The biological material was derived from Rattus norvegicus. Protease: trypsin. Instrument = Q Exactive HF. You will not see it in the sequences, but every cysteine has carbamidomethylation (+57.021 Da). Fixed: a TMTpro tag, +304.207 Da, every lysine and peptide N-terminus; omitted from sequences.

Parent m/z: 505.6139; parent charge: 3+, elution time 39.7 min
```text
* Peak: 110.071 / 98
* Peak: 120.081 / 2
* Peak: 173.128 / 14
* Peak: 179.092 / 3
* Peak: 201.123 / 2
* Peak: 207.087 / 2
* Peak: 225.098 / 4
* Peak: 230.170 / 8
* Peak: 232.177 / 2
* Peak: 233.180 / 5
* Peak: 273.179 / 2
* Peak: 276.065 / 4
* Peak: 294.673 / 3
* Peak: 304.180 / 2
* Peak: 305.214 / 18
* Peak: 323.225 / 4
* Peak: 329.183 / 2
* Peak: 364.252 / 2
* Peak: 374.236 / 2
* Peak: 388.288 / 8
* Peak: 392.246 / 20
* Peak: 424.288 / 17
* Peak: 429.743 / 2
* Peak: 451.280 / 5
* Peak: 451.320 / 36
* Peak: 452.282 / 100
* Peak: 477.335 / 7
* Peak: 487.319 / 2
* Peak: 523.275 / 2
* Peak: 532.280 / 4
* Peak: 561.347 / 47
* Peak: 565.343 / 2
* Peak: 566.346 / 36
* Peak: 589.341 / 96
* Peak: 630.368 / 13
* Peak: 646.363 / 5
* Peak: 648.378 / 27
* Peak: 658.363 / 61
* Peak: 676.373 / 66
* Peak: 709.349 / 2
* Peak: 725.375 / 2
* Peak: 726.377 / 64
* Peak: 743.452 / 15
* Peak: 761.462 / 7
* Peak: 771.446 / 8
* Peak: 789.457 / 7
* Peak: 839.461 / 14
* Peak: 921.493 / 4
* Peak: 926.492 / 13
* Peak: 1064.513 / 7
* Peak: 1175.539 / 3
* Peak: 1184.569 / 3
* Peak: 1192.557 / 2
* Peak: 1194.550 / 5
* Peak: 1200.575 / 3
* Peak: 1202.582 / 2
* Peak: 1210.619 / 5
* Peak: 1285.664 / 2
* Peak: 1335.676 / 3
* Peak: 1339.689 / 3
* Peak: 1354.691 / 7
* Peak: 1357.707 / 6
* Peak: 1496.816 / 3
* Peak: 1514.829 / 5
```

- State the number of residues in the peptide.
  7 amino acid residues.

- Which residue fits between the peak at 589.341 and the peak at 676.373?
  The match is serine (S): gap 87.032, residue mass 87.032.

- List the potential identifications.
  {"FHSLCDK": "confident, 99%"}

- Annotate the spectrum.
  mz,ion
110.07,imm H
120.08,imm F
173.13,internal-SL-CO
201.12,internal-SL
207.09,internal-HS-H2O
225.10,internal-HS
276.07,internal-CD
305.21,tag ion
424.29,a1
451.32,y1
452.28,b1
523.28,y6-H2O²⁺
532.28,y6²⁺
561.35,a2
566.35,y2
589.34,b2
648.38,a3
658.36,b3-H2O
676.37,b3
709.35,y3-NH3
726.38,y3
761.46,a4
771.45,b4-H2O
789.46,b4
839.46,y4
926.49,y5
1064.51,b6
1514.83,parent

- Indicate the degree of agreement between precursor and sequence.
  Referenced to the computed m/z of 505.6142, the error is -0.6 ppm.